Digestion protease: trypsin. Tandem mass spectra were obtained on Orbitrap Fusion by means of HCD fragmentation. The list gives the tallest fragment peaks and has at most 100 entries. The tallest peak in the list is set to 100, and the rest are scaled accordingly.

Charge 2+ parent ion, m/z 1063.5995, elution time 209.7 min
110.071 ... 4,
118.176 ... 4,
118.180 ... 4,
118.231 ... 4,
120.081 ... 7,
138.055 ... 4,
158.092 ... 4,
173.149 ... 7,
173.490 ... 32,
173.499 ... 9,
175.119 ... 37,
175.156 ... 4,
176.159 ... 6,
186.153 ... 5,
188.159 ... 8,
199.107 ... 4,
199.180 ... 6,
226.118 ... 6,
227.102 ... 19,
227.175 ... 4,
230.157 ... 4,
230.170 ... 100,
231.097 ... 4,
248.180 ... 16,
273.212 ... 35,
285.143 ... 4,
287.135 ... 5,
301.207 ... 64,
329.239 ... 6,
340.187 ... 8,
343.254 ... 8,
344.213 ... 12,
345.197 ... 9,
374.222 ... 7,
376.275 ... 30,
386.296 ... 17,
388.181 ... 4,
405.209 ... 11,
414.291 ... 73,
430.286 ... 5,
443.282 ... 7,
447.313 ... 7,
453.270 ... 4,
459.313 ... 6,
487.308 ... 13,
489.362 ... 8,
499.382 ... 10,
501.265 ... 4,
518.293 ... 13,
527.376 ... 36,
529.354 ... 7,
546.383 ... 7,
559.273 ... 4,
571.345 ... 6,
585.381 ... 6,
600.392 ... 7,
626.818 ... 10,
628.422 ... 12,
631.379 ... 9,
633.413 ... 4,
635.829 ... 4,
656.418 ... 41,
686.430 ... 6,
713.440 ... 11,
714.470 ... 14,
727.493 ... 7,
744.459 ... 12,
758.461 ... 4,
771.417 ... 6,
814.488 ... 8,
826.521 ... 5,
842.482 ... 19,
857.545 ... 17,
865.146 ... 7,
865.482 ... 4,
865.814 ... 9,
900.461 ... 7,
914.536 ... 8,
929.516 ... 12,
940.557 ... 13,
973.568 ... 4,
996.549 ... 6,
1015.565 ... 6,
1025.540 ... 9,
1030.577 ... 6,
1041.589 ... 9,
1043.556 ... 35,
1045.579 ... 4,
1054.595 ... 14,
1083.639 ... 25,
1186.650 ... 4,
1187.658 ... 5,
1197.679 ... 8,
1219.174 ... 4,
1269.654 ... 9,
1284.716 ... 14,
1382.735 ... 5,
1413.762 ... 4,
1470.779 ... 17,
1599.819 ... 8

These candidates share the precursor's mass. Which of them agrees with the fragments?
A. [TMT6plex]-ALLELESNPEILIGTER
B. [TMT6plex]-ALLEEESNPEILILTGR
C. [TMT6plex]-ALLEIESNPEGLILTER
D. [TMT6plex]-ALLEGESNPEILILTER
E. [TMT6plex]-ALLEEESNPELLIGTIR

[TMT6plex]-ALLEGESNPEILILTER, option D. How many b and y ions match? 8 for A, 7 for B, 12 for C, 22 for D and 7 for E.

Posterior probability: 99%
Peak annotations: y1 = 175.119, y3 = 405.209, y4 = 518.293, y5 = 631.379, y6 = 744.459, y7 = 857.545, y9 = 1083.639, y10 = 1197.679, y11 = 1284.716, y12 = 1413.762, y13 = 1470.779, y14 = 1599.819, b1 = 301.207, b2 = 414.291, b3 = 527.376, b4 = 656.418, b5 = 713.440, b6 = 842.482, b7 = 929.516, b8 = 1043.556, b10 = 1269.654, b11 = 1382.735, y1-NH3 = 158.092, y2-NH3 = 287.135, y3-NH3 = 388.181, y4-NH3 = 501.265, b8-H2O = 1025.540, a1 = 273.212, a2 = 386.296, a3 = 499.382, a4 = 628.422, a6 = 814.488, a8 = 1015.565, prec-H2O²⁺ = 1054.595, internal-PE-CO = 199.107, internal-LL-CO = 199.180, internal-PE = 227.102, internal-LL = 227.175, internal-TE = 231.097, internal-PEI = 340.187, internal-PEIL = 453.270, tag ion = 230.170